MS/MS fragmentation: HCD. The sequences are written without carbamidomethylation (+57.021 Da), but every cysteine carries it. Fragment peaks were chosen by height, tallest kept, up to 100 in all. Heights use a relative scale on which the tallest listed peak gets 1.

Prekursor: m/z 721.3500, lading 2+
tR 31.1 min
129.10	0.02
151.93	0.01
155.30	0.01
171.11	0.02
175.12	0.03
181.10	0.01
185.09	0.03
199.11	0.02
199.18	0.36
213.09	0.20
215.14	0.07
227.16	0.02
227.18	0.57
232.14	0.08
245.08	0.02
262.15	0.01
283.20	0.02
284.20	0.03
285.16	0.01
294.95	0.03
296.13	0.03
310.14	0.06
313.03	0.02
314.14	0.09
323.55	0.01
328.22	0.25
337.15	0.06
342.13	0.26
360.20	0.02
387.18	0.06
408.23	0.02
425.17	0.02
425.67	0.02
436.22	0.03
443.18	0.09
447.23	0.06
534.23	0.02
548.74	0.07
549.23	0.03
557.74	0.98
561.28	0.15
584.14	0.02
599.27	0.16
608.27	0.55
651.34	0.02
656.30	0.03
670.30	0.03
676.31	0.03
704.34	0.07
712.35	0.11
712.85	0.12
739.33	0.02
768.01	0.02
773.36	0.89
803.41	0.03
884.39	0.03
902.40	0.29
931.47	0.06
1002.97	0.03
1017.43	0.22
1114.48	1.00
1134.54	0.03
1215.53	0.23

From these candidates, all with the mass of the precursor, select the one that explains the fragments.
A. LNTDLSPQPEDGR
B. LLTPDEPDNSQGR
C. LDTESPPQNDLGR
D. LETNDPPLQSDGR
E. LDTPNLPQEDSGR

Choice B, LLTPDEPDNSQGR. Matched b and y ion counts: 2 for A, 16 for B, 2 for C, 3 for D and 2 for E.

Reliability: high
Peak labels: y10 = 1114.48; y10++ = 557.74; y7 = 773.36; b2 = 227.18; y11++ = 608.27; a2 = 199.18; y8 = 902.40; PDE internal = 342.13; b3 = 328.22; y11 = 1215.53; y9 = 1017.43; PD internal = 213.09; y11-H2O++ = 599.27; y5 = 561.28; precursor-H2O++ isotope = 712.85; precursor-H2O++ = 712.35; TPDE internal = 443.18; TPD internal = 314.14; y2 = 232.14; LT internal = 215.14; y10-H2O++ = 548.74; y4 = 447.23; y7++ = 387.18; y6 = 676.31; y10-NH3++ = 549.23; y8-H2O = 884.39; y12-NH3++ = 656.30; TPD-H2O internal = 296.13; PD-CO internal = 185.09; y1 = 175.12; TP internal = 199.11; DE internal = 245.08; y3 = 360.20; TP-CO internal = 171.11; b6-H2O = 651.34; TP-H2O internal = 181.10